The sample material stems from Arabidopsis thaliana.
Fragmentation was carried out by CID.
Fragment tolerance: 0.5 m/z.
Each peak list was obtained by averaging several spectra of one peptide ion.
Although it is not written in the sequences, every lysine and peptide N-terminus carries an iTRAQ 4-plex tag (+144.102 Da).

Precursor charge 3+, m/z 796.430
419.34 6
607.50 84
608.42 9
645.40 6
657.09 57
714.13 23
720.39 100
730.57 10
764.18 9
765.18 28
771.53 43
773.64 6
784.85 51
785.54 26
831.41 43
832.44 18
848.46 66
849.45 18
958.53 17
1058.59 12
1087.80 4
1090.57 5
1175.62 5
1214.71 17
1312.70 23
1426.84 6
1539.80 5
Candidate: AGISNLTGVQGAVNIQGEDQK
Reliability: very likely
Chemical formula: C95[13C]6H171N29[15N]2O35 | Calculated mass: 2386.2696 Da | Share of listed intensity explained: 78% | Source protein: Fructose-1,6-bisphosphatase 1, chloroplastic (CFBP1, P25851) | Residues: 121-141 | Taxon: Arabidopsis thaliana
Explained peaks:
419.34  y2
607.50  b12++
645.40  y4-H2O
657.09  b13++
714.13  b14++
720.39  y5
765.18  y13++
773.64  a7
784.85  y14-H2O++
831.41  y6-NH3
832.44  y6-NH3 isotope
848.46  y6
849.45  y6 isotope
1312.70  b13
1426.84  b14
1539.80  b15